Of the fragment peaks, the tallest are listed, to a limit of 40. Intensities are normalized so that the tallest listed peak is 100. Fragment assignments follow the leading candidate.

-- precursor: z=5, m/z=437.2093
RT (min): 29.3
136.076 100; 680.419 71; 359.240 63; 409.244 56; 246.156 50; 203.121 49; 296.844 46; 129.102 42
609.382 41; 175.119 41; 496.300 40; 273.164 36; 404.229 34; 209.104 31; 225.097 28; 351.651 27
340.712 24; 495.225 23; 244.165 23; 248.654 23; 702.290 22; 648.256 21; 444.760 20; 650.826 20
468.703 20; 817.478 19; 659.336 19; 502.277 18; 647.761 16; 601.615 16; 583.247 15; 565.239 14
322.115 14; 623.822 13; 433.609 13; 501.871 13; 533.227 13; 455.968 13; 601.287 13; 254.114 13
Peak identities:
mz,ion
136.076,immonium Y
680.419,y6
359.240,y3
409.244,y7++
246.156,y2
296.844,y8+++
609.382,y5
175.119,y1
496.300,y4
273.164,y7+++
209.104,internal AH
225.097,b2
351.651,b7++
340.712,y6++
248.654,y4++
702.290,b7
444.760,y8++
650.826,y12-NH3++
468.703,b9++
817.478,y7
659.336,y12++
502.277,y9++
647.761,b12++
565.239,b6
322.115,internal SD[-18.0106]H
623.822,y11++
433.609,parent-H2O^5
533.227,b10++
601.287,y16+++
First choice: HSGVSD[-18.0106]HYAENDAHALHLAR, 45%; else HSGVS[-18.0106]DHYAENDAHALHLAR, 35%; else HS[-18.0106]GVSDHYAENDAHALHLAR, 5%
Taxon: Legionella pneumophila
Neutral mass: 2181.010 Da

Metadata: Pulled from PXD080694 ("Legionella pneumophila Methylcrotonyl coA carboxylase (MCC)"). The study covers Legionella pneumophila subsp. pneumophila and Legionella pneumophila subsp. pneumophila str. Philadelphia 1. Proteolysis was carried out with trypsin. For these measurements the instrument was Orbitrap Exploris 240.